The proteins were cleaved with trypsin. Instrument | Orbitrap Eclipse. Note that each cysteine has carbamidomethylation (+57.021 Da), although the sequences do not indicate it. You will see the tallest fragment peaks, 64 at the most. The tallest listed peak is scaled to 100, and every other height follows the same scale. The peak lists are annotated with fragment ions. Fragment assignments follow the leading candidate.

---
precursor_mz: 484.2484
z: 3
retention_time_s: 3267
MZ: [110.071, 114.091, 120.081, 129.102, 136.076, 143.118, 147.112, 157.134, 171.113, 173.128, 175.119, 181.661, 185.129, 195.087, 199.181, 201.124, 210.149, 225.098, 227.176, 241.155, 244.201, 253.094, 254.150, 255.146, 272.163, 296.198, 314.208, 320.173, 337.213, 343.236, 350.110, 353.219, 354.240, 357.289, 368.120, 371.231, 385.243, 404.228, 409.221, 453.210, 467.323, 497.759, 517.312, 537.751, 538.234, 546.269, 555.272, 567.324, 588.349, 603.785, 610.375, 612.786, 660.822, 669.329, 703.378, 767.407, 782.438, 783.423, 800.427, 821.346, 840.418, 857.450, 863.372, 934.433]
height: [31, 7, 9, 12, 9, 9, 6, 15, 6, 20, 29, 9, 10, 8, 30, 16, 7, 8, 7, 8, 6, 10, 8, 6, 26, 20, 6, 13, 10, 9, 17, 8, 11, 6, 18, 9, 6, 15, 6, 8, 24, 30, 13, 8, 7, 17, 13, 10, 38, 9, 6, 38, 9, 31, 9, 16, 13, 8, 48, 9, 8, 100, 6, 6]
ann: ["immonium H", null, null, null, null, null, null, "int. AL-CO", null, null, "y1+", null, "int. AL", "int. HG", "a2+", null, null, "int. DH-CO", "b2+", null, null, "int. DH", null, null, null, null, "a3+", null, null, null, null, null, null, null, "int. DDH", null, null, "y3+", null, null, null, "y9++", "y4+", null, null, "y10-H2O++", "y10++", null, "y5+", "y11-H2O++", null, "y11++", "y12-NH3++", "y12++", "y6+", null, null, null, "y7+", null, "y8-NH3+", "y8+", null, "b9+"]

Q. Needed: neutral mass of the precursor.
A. The expression (m/z − 1.00728) × 3 evaluates to 1449.723 Da.

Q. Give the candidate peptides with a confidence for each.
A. LLDDHGPDALQTR
Match confidence: very strong, 99%